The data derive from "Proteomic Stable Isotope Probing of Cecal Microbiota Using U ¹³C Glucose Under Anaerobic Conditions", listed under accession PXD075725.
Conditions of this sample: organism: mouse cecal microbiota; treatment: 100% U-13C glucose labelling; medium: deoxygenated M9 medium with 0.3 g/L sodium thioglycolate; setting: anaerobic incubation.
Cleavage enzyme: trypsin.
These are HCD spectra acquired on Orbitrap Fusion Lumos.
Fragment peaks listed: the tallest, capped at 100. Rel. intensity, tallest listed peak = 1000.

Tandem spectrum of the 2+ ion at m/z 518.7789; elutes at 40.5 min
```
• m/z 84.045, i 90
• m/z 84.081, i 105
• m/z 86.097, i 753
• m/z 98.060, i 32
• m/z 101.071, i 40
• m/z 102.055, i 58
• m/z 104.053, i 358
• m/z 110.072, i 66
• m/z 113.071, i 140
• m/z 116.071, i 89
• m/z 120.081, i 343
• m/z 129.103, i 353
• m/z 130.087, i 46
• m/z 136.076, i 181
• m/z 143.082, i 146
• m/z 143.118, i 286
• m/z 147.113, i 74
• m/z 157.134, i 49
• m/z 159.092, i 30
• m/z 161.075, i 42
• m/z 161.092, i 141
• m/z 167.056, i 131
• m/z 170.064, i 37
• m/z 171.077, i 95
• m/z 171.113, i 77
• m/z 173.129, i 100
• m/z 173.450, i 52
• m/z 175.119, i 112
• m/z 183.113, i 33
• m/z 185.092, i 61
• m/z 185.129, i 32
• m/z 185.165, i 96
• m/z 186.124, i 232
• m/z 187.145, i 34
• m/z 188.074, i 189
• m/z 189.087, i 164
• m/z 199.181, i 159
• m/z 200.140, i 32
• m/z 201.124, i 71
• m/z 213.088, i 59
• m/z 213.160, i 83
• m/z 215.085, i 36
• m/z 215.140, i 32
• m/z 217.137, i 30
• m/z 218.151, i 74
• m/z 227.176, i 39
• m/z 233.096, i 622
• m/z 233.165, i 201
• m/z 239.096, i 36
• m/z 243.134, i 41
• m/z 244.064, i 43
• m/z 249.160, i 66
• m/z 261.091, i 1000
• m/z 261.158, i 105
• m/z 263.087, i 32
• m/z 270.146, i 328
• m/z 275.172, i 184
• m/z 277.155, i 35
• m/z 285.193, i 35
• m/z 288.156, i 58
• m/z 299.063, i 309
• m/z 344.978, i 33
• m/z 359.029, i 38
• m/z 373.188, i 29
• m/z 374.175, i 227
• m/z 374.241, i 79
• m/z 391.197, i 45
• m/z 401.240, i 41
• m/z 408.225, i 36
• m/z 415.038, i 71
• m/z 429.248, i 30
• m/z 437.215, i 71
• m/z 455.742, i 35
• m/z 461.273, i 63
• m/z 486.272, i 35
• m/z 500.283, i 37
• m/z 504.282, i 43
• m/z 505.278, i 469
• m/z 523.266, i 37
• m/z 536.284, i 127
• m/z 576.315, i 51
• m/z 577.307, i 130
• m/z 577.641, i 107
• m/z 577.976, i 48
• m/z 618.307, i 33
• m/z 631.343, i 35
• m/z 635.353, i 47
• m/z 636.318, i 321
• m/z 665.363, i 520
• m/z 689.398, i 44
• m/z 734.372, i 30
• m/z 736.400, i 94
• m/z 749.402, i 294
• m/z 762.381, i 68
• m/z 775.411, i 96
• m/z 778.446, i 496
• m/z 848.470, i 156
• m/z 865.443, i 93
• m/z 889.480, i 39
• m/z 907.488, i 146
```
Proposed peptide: STVLMPFGGK (confidence 99%)
Theoretical neutral mass: 1035.5423 Da
Mass error: +0.9 ppm
Cleavages seen: 7 of 9
Residues whose order the peaks leave open: S1-T2
Peak annotations: 86.097 is Imm-L/I, 505.278 is y5, 104.053 is Imm-M, 129.103 is y1-18, 120.081 is Imm-F, 270.146 is b3-18, 636.318 is y6, 749.402 is y7, 186.124 is y2-18, 189.087 is b2, 848.470 is y8, 161.092 is a2, 261.158 is y3, 84.081 is Imm-K-17, 171.077 is b2-18, 147.113 is y1, 288.156 is b3, 130.087 is y1-17, 391.197 is y4-17, 401.240 is b4, 408.225 is y4